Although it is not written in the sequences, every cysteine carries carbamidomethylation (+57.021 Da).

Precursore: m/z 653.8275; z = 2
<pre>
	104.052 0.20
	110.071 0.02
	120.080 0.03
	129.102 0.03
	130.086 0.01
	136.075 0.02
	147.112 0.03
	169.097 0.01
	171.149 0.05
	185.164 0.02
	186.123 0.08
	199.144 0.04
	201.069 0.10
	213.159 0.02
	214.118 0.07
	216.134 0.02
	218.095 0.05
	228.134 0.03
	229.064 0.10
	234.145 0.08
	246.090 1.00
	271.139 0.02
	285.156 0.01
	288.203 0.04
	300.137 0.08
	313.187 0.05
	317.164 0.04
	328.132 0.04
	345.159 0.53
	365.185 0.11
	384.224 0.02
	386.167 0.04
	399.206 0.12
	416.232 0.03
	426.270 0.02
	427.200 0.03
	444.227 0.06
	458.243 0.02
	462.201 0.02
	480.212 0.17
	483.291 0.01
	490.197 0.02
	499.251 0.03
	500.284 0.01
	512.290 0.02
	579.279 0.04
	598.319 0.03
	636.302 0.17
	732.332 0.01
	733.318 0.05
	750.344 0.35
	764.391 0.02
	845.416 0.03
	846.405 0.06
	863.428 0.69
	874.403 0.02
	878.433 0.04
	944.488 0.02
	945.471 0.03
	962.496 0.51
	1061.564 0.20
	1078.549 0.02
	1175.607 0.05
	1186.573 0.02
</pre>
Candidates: {"MNVVLNGVDMSK": "high, 99%"}
Formula: C54H95N15O18S2
Theoretical neutral mass: 1305.6421 Da
Precursor error: -1.3 ppm
Intensity explained: 89%
Neutral mass: 1305.640 Da
Residues whose order the peaks leave open: none
Peak annotations:
<pre>
	104.052 0.20 immonium M
	110.071 0.02 unknown
	120.080 0.03 unknown
	129.102 0.03 y1-H2O
	130.086 0.01 y1-NH3
	136.075 0.02 unknown
	147.112 0.03 y1
	169.097 0.01 unknown
	171.149 0.05 internal-VV-CO
	185.164 0.02 internal-VL-CO
	186.123 0.08 internal-NV-CO
	199.144 0.04 internal-VV
	201.069 0.10 unknown
	213.159 0.02 internal-VL
	214.118 0.07 internal-NV
	216.134 0.02 y2-H2O
	218.095 0.05 a2
	228.134 0.03 internal-LN
	229.064 0.10 b2-NH3
	234.145 0.08 y2
	246.090 1.00 b2
	271.139 0.02 internal-NGV
	285.156 0.01 internal-LNG
	288.203 0.04 unknown
	300.137 0.08 unknown
	313.187 0.05 internal-NVV
	317.164 0.04 a3
	328.132 0.04 b3-NH3
	345.159 0.53 b3
	365.185 0.11 y3
	384.224 0.02 internal-VLNG
	386.167 0.04 internal-NGVD
	399.206 0.12 unknown
	416.232 0.03 a4
	426.270 0.02 internal-NVVL
	427.200 0.03 b4-NH3
	444.227 0.06 b4
	458.243 0.02 unknown
	462.201 0.02 y4-H2O
	480.212 0.17 y4
	483.291 0.01 unknown
	490.197 0.02 unknown
	499.251 0.03 unknown
	500.284 0.01 unknown
	512.290 0.02 unknown
	579.279 0.04 y5
	598.319 0.03 unknown
	636.302 0.17 y6
	732.332 0.01 y7-H2O
	733.318 0.05 y7-NH3
	750.344 0.35 y7
	764.391 0.02 unknown
	845.416 0.03 y8-H2O
	846.405 0.06 y8-NH3
	863.428 0.69 y8
	874.403 0.02 unknown
	878.433 0.04 unknown
	944.488 0.02 y9-H2O
	945.471 0.03 y9-NH3
	962.496 0.51 y9
	1061.564 0.20 y10
	1078.549 0.02 unknown
	1175.607 0.05 y11
	1186.573 0.02 unknown
</pre>

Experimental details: The sample material stems from Prevotella intermedia ATCC 25611 = DSM 20706. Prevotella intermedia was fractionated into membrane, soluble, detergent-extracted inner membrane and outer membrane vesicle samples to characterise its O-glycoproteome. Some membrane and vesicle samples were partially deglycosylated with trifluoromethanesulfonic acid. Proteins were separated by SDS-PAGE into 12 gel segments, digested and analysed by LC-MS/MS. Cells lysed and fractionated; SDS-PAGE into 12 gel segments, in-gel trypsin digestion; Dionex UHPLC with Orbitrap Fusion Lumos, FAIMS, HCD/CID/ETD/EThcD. Recorded for this sample: strain: ATCC 25611. Digested with trypsin. Data were collected on Orbitrap Fusion Lumos.